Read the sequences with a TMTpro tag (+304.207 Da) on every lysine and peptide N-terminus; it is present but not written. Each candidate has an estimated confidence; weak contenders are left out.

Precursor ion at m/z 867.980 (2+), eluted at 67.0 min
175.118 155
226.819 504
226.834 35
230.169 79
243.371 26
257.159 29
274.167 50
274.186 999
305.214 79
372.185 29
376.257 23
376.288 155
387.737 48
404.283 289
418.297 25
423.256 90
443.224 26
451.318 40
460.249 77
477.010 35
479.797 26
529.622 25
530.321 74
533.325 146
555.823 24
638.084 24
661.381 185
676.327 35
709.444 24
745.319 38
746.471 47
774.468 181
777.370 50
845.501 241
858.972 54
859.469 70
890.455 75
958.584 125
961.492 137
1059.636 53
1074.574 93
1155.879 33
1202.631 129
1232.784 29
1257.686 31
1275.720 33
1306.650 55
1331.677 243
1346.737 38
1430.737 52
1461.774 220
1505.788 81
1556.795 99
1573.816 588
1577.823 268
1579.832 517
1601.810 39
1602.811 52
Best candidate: VEQLALTSEADVR, moderate, 65%; or VEQIALTSEADVR, very low, 35%
These differ only by I and L, which have the same mass.
Assigned peaks for the leading candidate: y1 at 175.118, y2-NH3 at 257.159, y2 at 274.186, intact tag at 305.214, y3-NH3 at 372.185, a1 at 376.288, b1 at 404.283, y4-NH3 at 443.224, y4 at 460.249, b2 at 533.325, b3 at 661.381, y6 at 676.327, a4 at 746.471, b4 at 774.468, y7 at 777.370, b5 at 845.501, precursor-H2O++ at 858.972, precursor-NH3++ at 859.469, y8 at 890.455, b6 at 958.584, y9 at 961.492, b7 at 1059.636, y10 at 1074.574, y11 at 1202.631, b9-H2O at 1257.686, b9 at 1275.720, y12 at 1331.677, b10 at 1346.737, b11 at 1461.774

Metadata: Proteolysis was carried out with trypsin. These spectra were measured on Orbitrap Fusion Lumos.